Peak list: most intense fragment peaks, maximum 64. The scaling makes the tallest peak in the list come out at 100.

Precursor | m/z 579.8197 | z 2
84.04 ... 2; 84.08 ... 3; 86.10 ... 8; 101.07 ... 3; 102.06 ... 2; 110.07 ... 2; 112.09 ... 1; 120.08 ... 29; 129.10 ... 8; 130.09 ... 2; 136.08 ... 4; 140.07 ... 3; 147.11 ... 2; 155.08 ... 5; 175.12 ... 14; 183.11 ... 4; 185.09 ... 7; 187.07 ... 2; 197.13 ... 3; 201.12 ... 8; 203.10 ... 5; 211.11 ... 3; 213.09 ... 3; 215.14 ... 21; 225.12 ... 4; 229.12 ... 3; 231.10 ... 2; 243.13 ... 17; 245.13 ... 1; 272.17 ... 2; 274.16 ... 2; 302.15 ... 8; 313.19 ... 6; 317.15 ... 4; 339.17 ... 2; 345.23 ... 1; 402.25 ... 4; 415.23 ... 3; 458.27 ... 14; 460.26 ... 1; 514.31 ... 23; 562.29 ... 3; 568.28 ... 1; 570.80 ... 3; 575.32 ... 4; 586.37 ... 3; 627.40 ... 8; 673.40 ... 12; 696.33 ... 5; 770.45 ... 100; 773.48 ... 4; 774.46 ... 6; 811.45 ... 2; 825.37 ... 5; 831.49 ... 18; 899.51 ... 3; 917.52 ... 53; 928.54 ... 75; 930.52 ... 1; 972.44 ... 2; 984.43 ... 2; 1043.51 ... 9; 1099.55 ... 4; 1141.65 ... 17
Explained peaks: 175.12 y1 | 514.31 y4 | 627.40 y5 | 774.46 y6 | 831.49 y7 | 928.54 y8 | 231.10 b2 | 213.09 b2-H2O | 102.06 a1 | 203.10 a2 | 302.15 internal-PGF | 84.04 E-H2O immonium | 84.08 K-NH3 immonium | 86.10 L/I immonium | 112.09 R-NH3 immonium | 120.08 F immonium
Candidates: {"ETPGFLPNKR": 0.98}
Mods: none | Precursor error: +4.8 ppm | Share of listed intensity explained: 36% | Bonds covered: 6 of 9 | Taxon: Homo sapiens | Stretches of unproven order: E1-T2, P7-K9

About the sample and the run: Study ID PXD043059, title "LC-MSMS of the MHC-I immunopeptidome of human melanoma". Source species: Homo sapiens. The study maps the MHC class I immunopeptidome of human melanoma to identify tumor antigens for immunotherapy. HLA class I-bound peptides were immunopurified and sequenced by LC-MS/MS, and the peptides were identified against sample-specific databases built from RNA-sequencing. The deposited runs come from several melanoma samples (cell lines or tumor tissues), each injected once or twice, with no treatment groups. No protease step here; the peptides were measured undigested. The instrument was orbitrap.